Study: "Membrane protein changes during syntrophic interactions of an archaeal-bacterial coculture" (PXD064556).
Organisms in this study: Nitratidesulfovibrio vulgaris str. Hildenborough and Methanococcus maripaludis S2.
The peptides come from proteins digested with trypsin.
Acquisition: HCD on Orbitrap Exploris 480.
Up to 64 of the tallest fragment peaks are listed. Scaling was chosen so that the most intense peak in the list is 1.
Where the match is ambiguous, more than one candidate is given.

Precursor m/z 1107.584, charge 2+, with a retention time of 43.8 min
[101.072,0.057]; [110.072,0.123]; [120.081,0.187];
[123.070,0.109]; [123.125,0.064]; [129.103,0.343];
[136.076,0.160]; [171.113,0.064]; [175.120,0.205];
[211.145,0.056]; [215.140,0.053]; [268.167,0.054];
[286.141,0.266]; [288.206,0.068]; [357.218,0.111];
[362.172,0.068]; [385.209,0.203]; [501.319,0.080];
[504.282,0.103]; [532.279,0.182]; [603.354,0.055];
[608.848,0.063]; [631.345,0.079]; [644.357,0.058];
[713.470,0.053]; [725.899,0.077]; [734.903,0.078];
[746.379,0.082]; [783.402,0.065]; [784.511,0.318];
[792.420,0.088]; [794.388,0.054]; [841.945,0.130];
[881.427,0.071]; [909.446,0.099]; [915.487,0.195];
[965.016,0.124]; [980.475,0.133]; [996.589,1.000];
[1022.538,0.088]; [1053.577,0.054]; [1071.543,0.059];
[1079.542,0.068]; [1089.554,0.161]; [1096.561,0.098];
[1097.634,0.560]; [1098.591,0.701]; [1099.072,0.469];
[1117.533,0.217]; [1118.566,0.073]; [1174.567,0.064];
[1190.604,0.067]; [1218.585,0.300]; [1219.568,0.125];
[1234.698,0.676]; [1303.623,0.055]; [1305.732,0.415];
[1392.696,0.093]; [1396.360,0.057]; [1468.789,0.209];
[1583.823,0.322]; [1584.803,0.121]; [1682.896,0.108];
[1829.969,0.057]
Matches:
1. GLDVFVDYAHTPDALVNVLR, 99%
Mods: none
Theoretical neutral mass: 2213.1481 Da
Explained intensity: 80%
Cleavages seen: 15 of 19
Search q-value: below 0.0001
Protein: UDP-N-acetylmuramoyl-L-alanyl-D-glutamate--2,6-diaminopimelate ligase (murE, Q728U3)
Location: 343-362
Organism: Nitratidesulfovibrio vulgaris
Observed mass: 2213.153 Da
Residues the ladder does not order: G1-L2, P12-D13, L15-V16, N17-V18
What each peak is: 110.07 is imm H | 120.08 is imm F | 136.08 is imm Y | 171.11 is b2 | 175.12 is y1 | 286.14 is b3 | 288.21 is y2 | 362.17 is int. DVF | 385.21 is b4 | 501.32 is y4 | 504.28 is a5 | 532.28 is b5 | 603.35 is a6 | 608.85 is y11-H2O++ | 631.35 is b6 | 644.36 is y12-H2O++ | 713.47 is y6 | 725.90 is y13-H2O++ | 734.90 is y13++ | 746.38 is b7 | 783.40 is y14-H2O++ | 784.51 is y7 | 792.42 is y14++ | 841.95 is y15++ | 909.45 is b8 | 915.49 is y16++ | 965.02 is y17++ | 980.48 is b9 | 996.59 is y9 | 1022.54 is y18++ | 1097.63 is y10 | 1098.59 is precursor-H2O++ | 1099.07 is precursor-NH3++ | 1117.53 is b10 | 1218.59 is b11 | 1234.70 is y11 | 1305.73 is y12 | 1468.79 is y13 | 1583.82 is y14 | 1682.90 is y15 | 1829.97 is y16